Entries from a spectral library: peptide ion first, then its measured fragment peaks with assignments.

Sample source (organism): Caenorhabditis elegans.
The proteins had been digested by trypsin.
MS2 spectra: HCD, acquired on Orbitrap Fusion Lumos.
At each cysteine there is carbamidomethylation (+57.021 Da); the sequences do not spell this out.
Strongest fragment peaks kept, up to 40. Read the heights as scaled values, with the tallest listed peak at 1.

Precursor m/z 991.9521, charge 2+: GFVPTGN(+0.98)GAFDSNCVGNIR
(129.103, 0.17)
(148.067, 0.26)
(175.119, 0.17) = y1
(177.103, 0.30) = a2
(178.245, 0.17)
(199.181, 0.21)
(205.098, 0.43) = b2
(227.177, 0.19)
(238.121, 0.15)
(240.100, 0.27)
(257.125, 0.34)
(355.237, 0.33)
(371.158, 0.27) = PTGN(+0.98) internal
(403.167, 0.15)
(420.192, 0.18)
(459.271, 0.41) = y4
(483.295, 0.21)
(499.218, 0.15) = PTGN(+0.98)GA internal
(558.345, 0.17) = y5
(604.282, 0.20)
(718.374, 0.22) = y6
(840.885, 0.32)
(919.447, 0.79) = y8
(927.524, 0.19)
(998.413, 0.17)
(1034.478, 0.54) = y9
(1181.538, 0.44) = y10
(1252.574, 0.16) = y11
(1274.558, 1.00)
(1309.602, 0.90) = y12
(1338.554, 0.82)
(1424.647, 0.25) = y13
(1425.635, 0.31)
(1437.601, 0.24)
(1481.656, 0.37) = y14
(1501.619, 0.25)
(1565.744, 0.15)
(1582.693, 0.18) = y15
(1679.746, 0.36) = y16
(1680.759, 0.51) = y16 13C
Chance of being right: 0.99